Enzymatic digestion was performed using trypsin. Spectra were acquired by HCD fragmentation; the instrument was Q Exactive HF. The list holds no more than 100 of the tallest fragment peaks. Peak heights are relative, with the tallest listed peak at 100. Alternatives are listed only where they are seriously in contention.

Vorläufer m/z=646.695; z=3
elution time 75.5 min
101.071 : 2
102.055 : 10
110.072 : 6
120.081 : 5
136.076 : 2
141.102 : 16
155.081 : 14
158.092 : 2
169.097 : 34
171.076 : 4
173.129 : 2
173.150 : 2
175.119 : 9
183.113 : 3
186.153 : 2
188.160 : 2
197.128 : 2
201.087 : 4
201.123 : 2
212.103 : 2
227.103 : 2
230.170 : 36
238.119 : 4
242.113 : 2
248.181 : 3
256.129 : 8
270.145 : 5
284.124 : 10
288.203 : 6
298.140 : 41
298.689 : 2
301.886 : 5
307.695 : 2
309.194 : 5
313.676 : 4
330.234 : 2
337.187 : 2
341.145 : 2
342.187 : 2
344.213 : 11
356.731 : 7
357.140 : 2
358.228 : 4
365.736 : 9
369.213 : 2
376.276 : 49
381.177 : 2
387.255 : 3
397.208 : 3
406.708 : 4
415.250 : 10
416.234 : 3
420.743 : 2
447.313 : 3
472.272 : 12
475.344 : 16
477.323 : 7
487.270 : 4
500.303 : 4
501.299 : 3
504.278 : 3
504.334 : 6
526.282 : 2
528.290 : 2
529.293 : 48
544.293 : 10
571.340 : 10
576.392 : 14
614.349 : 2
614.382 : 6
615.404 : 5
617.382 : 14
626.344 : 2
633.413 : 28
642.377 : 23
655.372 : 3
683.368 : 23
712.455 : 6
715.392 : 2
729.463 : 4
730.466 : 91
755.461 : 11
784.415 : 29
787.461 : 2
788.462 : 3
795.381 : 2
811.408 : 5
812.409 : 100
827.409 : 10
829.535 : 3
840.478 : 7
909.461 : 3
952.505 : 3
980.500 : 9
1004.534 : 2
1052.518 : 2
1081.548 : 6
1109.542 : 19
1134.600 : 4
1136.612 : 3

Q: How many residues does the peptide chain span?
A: 16 residues long.

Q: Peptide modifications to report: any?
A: Yes, the peptide has a TMT 6/10/11-plex tag on the N-terminus and a TMT 6/10/11-plex tag on K16.

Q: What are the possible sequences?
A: [TMT6plex]-NAGGPGEPAEVPGTVK[TMT6plex]
ID confidence: confident

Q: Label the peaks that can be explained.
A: 102.06 (immonium E) | 141.10 (int(PA-CO)) | 155.08 (int(GP)) | 169.10 (int(PA)) | 173.13 (int(TV-CO)) | 183.11 (int(TV-H2O)) | 197.13 (int(VP)) | 201.09 (int(AE)) | 201.12 (int(TV)) | 212.10 (int(GGP)) | 227.10 (int(EP)) | 230.17 (cleaved tag) | 238.12 (int(PGT-H2O)) | 256.13 (int(PGT)) | 284.12 (int(PGE)) | 298.14 (int(EPA)) | 341.15 (int(GPGE)) | 344.21 (b1) | 356.73 (y5-H2O++) | 365.74 (y5++) | 376.28 (y1) | 381.18 (int(PGEP)) | 387.26 (a2) | 397.21 (int(PAEV)) | 415.25 (b2) | 472.27 (b3) | 475.34 (y2) | 501.30 (a4) | 529.29 (b4) | 576.39 (y3) | 615.40 (y4-H2O) | 626.34 (b5) | 633.41 (y4) | 655.37 (a6) | 683.37 (b6) | 712.46 (y5-H2O) | 730.47 (y5) | 784.42 (a7) | 795.38 (b7-NH3) | 812.41 (b7) | 829.54 (y6) | 909.46 (b8) | 952.51 (a9) | 980.50 (b9) | 1081.55 (a10) | 1109.54 (b10)

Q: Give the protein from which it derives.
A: Titin (Ttn, A2ASS6), residues 31900 to 31915.

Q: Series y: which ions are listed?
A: y1, y2, y3, y4, y5 and y6.

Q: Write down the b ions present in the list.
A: b1, b2, b3, b4, b5, b6, b7, b8, b9 and b10.

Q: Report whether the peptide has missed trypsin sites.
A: No site was missed.